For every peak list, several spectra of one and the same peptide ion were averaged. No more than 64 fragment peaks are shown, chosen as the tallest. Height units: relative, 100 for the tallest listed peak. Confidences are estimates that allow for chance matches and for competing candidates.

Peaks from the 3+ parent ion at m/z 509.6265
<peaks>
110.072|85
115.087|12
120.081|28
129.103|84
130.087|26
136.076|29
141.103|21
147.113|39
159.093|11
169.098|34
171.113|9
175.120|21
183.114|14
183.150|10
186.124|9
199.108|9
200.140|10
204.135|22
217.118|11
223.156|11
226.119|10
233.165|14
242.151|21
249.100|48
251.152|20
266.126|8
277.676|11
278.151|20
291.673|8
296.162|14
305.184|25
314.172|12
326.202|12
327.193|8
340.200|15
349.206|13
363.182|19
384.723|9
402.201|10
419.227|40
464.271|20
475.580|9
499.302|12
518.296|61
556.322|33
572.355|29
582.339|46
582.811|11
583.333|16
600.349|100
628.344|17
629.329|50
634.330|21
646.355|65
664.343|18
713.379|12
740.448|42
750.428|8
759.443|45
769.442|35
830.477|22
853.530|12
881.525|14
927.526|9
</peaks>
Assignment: IRATGTPAIQVNTGK
Confidence: 99%
Other candidates: nothing close
Modified residues: none
Bond coverage: 10 of 14
Protein: Hydrogenase maturation factor HypB (hypB, P0AAN3)
Position in protein: 150-164
Residues the ladder does not order: I1-G5
Peak labels:
147.113 y1
204.135 y2
305.184 y3
419.227 y4
518.296 y5
646.355 y6
759.443 y7
830.477 y8
927.526 y9
464.271 y9++
499.302 b5
600.349 b6
349.206 b7++
384.723 b8++
881.525 b9
129.103 y1-H2O
130.087 y1-NH3
186.124 y2-H2O
402.201 y4-NH3
628.344 y6-H2O
582.339 b6-H2O
291.673 b6-H2O++
340.200 b7-H2O++
750.428 b8-H2O
572.355 a6
853.530 a9
141.103 internal PA-CO
169.098 internal PA
171.113 internal TP-CO
199.108 internal TP
242.151 internal IQ
583.333 b6-H2O M+1

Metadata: Source species: Escherichia coli. Fragmentation was done with HCD.